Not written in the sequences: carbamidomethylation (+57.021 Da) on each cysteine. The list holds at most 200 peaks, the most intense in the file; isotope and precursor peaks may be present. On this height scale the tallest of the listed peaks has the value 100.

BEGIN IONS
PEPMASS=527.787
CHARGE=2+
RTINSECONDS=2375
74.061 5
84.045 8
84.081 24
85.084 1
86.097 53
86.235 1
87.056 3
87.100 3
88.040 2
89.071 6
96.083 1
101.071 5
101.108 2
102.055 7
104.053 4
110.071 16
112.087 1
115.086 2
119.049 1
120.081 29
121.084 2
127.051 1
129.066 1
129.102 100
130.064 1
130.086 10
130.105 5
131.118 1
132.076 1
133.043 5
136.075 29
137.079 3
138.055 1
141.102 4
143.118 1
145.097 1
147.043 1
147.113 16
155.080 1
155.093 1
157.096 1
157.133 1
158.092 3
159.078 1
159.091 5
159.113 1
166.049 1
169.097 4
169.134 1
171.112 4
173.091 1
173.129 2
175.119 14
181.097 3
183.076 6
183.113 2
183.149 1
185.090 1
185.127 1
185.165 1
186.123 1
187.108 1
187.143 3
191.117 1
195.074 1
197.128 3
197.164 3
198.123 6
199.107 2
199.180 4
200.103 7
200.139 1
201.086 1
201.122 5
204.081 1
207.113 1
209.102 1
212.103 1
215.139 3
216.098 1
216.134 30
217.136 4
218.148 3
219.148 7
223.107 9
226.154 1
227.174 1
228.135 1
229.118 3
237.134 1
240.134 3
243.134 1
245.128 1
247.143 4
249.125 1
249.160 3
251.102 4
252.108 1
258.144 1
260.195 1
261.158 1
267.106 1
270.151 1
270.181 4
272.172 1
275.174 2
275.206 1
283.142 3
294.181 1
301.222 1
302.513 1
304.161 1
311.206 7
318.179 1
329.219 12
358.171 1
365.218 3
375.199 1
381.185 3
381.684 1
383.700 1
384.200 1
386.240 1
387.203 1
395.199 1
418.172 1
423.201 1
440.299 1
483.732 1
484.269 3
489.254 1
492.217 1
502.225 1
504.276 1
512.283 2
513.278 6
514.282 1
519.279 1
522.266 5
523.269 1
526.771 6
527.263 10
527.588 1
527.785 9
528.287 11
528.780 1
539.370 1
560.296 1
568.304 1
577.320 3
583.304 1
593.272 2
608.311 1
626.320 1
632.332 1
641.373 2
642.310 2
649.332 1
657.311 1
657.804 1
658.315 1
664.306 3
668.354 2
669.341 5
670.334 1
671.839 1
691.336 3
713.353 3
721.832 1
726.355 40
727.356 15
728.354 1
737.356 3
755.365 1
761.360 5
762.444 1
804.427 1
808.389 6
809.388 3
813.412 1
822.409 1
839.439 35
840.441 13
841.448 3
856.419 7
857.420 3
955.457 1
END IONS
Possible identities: {"SKIGFFAER": "99%"}
Intensity explained: 42%
Bonds covered: 8 of 8
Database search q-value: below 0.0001
Protein's organism: Nasonia vitripennis
Precursor neutral mass: 1053.559 Da
Order taken from the database: none
Ion assignments: 84.045: imm E-H2O, 84.081: imm K-NH3, 85.084: imm K-NH3 M+1, 86.097: imm L/I, 87.100: imm L/I M+1, 101.108: imm K, 102.055: imm E, 112.087: imm R-NH3, 120.081: imm F, 121.084: imm F M+1, 158.092: y1-NH3, 175.119: y1, 198.123: b2-H2O, 199.107: b2-NH3, 216.134: b2, 217.136: b2 M+1, 301.222: a3, 304.161: y2, 311.206: b3-H2O, 318.179: int. IGF, 329.219: b3, 358.171: y3-NH3, 375.199: y3, 386.240: b4, 423.201: int. GFFA, 484.269: y8++, 519.279: p-NH3++, 522.266: y4, 523.269: y4 M+1, 527.785: p++, 528.287: p++ M+1, 726.355: y6, 727.356: y6 M+1, 728.354: y6 M+2, 822.409: y7-NH3, 839.439: y7, 840.441: y7 M+1, 841.448: y7 M+2

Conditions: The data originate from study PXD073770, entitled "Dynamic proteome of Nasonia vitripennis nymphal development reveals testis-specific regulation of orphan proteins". Sample from Nasonia vitripennis. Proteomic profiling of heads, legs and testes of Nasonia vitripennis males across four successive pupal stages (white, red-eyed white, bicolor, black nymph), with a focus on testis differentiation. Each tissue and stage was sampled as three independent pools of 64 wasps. Digestion of the proteins employed trypsin. Acquisition instrument: Q Exactive HF.